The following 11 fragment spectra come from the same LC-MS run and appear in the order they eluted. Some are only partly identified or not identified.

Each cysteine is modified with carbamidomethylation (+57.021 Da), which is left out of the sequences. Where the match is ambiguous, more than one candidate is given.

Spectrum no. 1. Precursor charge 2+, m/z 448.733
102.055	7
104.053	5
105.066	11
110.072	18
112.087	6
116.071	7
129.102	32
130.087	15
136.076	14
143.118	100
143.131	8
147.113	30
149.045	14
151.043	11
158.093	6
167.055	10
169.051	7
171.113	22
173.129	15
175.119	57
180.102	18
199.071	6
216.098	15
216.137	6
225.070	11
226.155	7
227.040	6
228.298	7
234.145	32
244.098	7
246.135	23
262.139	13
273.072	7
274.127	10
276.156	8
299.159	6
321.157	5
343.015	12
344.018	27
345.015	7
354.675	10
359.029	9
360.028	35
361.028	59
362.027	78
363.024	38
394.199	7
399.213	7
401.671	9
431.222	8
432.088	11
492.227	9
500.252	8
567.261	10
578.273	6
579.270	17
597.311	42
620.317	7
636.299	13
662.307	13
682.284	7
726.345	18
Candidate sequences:
  AVEPTSHR (more likely than not)
Peak annotations: imm. E 102.055; imm. H 110.072; imm. R-NH3 112.087; a2 143.118; y1-NH3 158.093; b2 171.113; y1 175.119; y5++ 299.159; y6-H2O++ 354.675; y3 399.213; y4 500.252; y5 597.311; y6 726.345

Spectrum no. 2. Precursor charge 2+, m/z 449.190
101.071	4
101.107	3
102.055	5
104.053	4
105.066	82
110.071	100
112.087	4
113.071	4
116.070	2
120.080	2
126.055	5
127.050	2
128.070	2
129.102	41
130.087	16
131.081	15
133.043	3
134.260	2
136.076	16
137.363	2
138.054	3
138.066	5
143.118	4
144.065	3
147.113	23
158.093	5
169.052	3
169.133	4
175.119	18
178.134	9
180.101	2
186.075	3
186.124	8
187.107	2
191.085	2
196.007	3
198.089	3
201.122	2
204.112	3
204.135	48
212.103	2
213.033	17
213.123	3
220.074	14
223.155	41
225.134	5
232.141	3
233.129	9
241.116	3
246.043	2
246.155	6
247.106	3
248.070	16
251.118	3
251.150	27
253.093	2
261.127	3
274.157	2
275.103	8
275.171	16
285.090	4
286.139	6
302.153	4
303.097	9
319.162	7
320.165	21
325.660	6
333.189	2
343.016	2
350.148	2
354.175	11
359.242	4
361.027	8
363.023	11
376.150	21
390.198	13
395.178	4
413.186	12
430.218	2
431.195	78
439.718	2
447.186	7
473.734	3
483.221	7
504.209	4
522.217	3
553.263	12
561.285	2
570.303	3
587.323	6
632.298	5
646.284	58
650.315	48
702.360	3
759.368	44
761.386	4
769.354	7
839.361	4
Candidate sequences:
  SCPYDAGK (highly likely)
Matched intensity: 29% | Bond coverage: 6 of 7 | Order taken from the database: S1-C2
Peak annotations: imm. K 101.107; y1-H2O 129.102; y1-NH3 130.087; imm. C(cam) 133.043; imm. Y 136.076; y1 147.113; y2-H2O 186.124; y2-NH3 187.107; y2 204.135; a2 220.074; b2 248.070; y3 275.171; y6++ 325.660; int PYD 376.150; y4 390.198; int PYDA 447.186; int PYDAG 504.209; y5 553.263; y6 650.315

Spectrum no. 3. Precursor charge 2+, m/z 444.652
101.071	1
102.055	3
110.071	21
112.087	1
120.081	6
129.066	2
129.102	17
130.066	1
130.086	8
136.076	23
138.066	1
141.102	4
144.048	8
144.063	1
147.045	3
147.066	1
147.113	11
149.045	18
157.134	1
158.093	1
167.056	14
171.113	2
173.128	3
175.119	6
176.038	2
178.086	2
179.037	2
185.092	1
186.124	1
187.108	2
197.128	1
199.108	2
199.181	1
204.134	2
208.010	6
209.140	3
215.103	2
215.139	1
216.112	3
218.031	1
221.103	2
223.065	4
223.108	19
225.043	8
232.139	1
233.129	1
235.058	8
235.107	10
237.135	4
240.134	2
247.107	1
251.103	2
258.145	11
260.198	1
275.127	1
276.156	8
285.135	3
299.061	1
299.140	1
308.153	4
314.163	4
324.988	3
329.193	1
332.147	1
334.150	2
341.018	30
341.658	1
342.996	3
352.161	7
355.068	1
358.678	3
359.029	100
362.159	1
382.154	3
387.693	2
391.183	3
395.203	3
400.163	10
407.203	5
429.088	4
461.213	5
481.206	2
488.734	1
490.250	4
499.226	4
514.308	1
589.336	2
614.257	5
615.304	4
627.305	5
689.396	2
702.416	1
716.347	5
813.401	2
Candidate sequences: unidentified
Some peaks fit a peptide that may have been co-isolated: DFHVDEK/2 at m/z 445.21, with y1 147.113; y2 276.156; y3 391.183; b3 400.163; y4 490.250; b4 499.226; b5 614.257; y5 627.305

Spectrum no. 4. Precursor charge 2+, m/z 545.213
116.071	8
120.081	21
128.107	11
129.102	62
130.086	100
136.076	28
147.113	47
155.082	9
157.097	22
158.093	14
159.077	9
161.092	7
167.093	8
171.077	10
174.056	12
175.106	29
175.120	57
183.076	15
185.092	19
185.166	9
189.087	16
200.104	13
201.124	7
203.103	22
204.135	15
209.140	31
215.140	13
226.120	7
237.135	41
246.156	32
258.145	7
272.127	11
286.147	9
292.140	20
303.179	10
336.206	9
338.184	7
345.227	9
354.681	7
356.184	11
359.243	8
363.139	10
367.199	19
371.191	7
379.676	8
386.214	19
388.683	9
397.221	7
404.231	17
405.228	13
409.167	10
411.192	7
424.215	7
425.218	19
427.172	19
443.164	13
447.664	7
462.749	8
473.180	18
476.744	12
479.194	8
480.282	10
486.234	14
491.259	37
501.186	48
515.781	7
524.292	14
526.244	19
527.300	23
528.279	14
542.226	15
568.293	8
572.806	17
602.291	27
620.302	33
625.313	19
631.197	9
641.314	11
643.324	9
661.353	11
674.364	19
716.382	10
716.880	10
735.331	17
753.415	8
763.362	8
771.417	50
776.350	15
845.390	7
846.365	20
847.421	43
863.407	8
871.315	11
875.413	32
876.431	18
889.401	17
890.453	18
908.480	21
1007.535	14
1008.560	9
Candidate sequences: unknown

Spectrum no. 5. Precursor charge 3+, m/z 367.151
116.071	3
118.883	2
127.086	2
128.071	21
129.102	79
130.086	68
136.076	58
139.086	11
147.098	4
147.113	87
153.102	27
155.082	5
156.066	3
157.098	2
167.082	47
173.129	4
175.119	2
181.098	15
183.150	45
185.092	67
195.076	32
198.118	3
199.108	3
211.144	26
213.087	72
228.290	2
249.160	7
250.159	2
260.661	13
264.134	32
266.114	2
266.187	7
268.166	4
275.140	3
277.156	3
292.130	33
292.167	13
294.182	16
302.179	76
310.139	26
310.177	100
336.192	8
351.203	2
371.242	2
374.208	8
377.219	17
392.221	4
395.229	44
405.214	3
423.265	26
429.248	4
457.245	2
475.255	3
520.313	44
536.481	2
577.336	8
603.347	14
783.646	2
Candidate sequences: unidentified

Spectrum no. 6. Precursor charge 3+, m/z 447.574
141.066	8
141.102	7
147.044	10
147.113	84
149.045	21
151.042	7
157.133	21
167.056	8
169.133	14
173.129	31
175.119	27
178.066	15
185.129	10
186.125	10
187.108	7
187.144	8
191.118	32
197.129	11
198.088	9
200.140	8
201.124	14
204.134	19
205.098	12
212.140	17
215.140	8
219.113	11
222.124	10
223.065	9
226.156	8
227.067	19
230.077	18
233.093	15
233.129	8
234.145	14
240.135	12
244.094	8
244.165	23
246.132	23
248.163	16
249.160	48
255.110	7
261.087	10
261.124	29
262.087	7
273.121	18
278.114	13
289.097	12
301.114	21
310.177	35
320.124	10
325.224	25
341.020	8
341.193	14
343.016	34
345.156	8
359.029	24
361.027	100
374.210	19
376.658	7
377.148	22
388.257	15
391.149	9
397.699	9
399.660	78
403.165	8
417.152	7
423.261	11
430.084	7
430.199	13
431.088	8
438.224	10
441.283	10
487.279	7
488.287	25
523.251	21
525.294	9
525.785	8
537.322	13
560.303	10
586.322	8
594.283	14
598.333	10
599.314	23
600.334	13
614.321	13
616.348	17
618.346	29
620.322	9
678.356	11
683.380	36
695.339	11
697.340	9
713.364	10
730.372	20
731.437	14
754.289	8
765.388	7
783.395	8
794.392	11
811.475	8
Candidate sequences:
  LCQQKPYLYK (highly likely)
Matched intensity: 14% | Bond coverage: 7 of 9 | Order taken from the database: C2-Q4
Peak annotations: y1 147.113; a2 246.132; y2 310.177; y3 423.261; y8-NH3++ 525.785; y4 586.322; y9++ 614.321; y5 683.380; y6 811.475

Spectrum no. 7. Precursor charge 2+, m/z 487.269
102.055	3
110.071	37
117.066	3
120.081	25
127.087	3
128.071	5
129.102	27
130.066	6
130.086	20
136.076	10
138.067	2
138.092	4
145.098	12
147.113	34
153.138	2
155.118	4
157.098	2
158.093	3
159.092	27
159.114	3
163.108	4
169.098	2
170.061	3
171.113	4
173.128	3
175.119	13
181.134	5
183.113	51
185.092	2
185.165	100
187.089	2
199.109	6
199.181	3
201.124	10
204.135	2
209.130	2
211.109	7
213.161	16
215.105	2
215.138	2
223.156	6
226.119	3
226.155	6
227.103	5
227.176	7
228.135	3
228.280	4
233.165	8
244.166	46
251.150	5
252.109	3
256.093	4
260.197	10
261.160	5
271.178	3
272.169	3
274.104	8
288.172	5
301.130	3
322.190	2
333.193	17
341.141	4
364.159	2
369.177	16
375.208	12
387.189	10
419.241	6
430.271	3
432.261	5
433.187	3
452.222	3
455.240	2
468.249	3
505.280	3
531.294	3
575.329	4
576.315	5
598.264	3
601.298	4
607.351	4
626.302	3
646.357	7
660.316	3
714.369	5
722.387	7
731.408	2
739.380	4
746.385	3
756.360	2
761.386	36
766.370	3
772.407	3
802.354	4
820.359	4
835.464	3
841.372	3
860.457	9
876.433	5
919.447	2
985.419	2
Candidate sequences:
  IVDASIMPK (highly likely)
Matched intensity: 41% | Bond coverage: 7 of 8 | Order taken from the database: S5-I6
Peak annotations: y1-H2O 129.102; y1-NH3 130.086; y1 147.113; a2 185.165; b2 213.161; y2-H2O 226.155; y2 244.166; int DAS-H2O 256.093; int DAS 274.104; y3 375.208; int DASI 387.189; b5-H2O 468.249; y5 575.329; y6 646.357; y7 761.386; y8 860.457

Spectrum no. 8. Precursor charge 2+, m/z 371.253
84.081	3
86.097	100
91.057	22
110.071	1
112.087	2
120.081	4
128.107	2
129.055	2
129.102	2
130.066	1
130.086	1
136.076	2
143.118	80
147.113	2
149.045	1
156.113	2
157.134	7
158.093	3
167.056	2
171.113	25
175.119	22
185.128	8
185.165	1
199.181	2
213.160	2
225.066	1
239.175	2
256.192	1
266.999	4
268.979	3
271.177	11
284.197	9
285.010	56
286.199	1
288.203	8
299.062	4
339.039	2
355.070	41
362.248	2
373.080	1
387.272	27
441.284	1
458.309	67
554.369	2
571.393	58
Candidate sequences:
  GLLAVLR (about even)
  GLLAVIR (less likely)
Mass alone cannot separate the I and L versions.
Peak annotations (best match): imm. L/I 86.097; imm. R-NH3 112.087; a2 143.118; int LA-CO 157.134; y1-NH3 158.093; b2 171.113; y1 175.119; int LA 185.128; int VL-CO 185.165; int VL 213.160; y2-NH3 271.177; b3 284.197; y5++ 286.199; y2 288.203; p-H2O++ 362.248; y3 387.272; y4-NH3 441.284; y4 458.309; y5-NH3 554.369; y5 571.393

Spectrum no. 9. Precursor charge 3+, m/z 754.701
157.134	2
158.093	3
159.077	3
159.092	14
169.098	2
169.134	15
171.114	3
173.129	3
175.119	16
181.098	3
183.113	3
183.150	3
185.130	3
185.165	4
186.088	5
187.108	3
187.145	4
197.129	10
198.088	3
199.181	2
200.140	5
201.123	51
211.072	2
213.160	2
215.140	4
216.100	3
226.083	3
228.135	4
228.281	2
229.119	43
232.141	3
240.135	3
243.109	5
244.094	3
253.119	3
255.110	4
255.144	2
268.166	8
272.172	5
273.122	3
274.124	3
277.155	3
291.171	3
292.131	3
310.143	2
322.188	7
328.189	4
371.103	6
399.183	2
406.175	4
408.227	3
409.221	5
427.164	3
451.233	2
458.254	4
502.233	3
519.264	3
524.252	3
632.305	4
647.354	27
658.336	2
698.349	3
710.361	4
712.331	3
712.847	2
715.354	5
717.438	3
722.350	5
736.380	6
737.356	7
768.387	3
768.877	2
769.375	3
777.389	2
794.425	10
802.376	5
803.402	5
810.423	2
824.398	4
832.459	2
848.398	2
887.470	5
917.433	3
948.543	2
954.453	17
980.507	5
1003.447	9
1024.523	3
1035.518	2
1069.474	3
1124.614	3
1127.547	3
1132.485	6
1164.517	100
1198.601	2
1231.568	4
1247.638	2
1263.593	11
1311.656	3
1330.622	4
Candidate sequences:
  GQFNLCIVVVEPYEHGMNR (about even)
Peak annotations: a2 158.093; y1 175.119; b2 186.088; y8++ 502.233; y12++ 715.354; y8 1003.447; y9 1132.485; y10 1231.568; y11 1330.622

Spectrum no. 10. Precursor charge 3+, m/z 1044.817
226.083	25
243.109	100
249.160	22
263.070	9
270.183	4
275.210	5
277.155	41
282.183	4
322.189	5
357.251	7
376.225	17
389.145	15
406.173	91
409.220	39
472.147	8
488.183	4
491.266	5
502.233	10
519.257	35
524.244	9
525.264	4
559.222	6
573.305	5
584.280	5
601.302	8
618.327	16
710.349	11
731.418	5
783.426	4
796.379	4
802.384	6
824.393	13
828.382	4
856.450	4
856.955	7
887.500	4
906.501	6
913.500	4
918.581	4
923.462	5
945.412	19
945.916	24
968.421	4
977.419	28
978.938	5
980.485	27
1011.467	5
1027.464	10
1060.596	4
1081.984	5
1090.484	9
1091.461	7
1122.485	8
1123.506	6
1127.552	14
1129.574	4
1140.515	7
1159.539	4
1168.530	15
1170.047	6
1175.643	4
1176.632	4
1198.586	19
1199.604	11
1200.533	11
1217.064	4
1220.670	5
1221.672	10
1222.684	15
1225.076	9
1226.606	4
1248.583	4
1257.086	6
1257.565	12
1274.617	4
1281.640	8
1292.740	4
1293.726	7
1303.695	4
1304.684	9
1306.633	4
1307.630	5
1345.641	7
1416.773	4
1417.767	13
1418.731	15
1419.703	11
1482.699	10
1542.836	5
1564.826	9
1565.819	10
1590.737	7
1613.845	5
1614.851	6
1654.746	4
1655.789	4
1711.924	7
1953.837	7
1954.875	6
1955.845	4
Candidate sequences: not identified

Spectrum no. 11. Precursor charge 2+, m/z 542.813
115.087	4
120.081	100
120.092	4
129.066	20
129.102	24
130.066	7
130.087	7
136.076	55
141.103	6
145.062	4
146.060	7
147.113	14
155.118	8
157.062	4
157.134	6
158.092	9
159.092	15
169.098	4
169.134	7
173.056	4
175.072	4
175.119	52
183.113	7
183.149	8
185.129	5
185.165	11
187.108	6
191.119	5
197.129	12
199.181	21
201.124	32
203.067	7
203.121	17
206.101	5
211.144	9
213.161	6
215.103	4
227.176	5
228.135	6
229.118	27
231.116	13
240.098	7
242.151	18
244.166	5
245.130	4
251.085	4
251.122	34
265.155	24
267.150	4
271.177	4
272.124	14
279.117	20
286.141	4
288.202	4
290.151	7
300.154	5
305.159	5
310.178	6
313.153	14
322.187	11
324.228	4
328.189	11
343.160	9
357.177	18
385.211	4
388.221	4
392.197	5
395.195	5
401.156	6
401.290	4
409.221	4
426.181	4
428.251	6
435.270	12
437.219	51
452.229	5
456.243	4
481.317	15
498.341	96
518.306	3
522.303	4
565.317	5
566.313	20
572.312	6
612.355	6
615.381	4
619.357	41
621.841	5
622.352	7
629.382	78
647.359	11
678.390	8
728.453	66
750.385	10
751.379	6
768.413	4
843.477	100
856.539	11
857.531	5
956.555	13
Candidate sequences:
  GALDVMPLLR (almost certain)
Matched intensity: 37% | Bond coverage: 8 of 9 | Order taken from the database: G1-A2
Peak annotations: b2 129.066; y1-NH3 158.092; y1 175.119; b3 242.151; y2-NH3 271.177; y2 288.202; int ALD 300.154; int PLL 324.228; int LDV 328.189; b4 357.177; y3 401.290; a5 428.251; b5 456.243; y4-NH3 481.317; y4 498.341; y5-NH3 612.355; y5 629.382; y6 728.453; y7 843.477; y8 956.555

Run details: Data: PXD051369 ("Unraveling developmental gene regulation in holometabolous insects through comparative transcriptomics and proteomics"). The specimen is from Bombyx mori. Digestion of the proteins employed trypsin. Measured on Orbitrap Exploris 480 (HCD).